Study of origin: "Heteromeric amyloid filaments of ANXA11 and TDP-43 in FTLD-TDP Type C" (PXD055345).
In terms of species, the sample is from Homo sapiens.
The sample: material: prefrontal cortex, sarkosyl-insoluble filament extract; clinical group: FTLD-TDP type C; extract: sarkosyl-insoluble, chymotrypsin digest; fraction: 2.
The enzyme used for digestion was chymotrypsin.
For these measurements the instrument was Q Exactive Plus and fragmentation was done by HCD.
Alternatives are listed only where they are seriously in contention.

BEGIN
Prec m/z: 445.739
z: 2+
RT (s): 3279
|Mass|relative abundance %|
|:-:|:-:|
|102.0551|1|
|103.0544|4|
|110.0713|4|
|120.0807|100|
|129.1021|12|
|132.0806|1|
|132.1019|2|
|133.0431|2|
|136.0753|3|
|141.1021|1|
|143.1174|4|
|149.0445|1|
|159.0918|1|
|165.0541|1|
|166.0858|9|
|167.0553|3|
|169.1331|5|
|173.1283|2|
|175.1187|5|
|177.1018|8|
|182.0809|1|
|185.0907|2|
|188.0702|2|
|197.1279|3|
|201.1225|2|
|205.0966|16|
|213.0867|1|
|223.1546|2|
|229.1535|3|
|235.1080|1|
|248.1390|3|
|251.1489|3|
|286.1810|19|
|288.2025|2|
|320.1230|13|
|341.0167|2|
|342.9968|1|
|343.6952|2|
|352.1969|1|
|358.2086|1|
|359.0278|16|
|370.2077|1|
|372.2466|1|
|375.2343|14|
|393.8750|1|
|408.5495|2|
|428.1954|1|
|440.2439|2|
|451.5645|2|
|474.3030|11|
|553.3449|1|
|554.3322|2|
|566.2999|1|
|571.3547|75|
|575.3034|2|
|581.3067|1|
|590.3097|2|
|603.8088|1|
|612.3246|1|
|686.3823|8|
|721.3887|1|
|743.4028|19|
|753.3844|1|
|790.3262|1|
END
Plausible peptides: {"FGDPVSLR": 0.99}
PTMs: none
Explained intensity: 74%
Backbone bonds with an ion: 7 of 7
Source protein: Dihydroxyacetone phosphate acyltransferase (GNPAT, O15228)
Precursor neutral mass: 889.463 Da
Peptide ends: one end was not made by the enzyme
Peak identities:
ion	m/z
F immonium	120.0807
y5+	571.3547
y7+	743.4028
y5++	286.1810
b2+	205.0966
y3+	375.2343
b3+	320.1230
y4+	474.3030
a2+	177.1018
y6+	686.3823
PV-CO internal	169.1331
y1+	175.1187
PV internal	197.1279
DP-CO internal	185.0907
y5-NH3+	554.3322
SL internal	201.1225
y6++	343.6952
SL-CO internal	173.1283
y2+	288.2025
y3-NH3+	358.2086
y5-H2O+	553.3449
DP internal	213.0867